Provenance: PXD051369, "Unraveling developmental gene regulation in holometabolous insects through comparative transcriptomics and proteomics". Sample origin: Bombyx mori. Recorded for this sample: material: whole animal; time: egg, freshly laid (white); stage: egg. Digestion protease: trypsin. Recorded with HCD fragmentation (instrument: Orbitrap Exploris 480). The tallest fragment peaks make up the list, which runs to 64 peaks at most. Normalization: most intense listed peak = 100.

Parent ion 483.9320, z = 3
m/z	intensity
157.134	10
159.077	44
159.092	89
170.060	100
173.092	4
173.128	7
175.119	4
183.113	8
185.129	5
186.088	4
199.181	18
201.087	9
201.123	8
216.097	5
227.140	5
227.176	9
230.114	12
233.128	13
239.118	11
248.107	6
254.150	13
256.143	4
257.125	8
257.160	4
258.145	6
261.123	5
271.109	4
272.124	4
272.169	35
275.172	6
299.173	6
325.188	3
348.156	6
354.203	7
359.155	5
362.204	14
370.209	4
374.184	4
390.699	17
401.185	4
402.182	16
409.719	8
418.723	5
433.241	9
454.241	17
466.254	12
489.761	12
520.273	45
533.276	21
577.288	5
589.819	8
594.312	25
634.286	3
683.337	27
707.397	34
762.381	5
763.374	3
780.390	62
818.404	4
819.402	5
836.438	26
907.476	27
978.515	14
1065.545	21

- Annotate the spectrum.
  b2 159.077
y2 272.169
y5 707.397
y7 907.476
y6 836.438
y4 594.312
y9++ 533.276
y9 1065.545
y7++ 454.241
y8 978.515
b3-H2O 254.150
y8++ 489.761
y3 466.254
internal-SAA 230.114
b11++ 589.819
y6-H2O++ 409.719
y5++ 354.203
y6++ 418.723
internal-SAAE 359.155
y4-NH3 577.288
y1 175.119
internal-AAE 272.124

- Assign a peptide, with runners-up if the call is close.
  SAILSAAELQH[+57.0215]PR
Certainty: 0.90

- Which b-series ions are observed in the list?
  b2 and b11.

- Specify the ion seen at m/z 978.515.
  m/z 978.515, ion y8, the last 8 residues (AAELQHPR), charge 1+.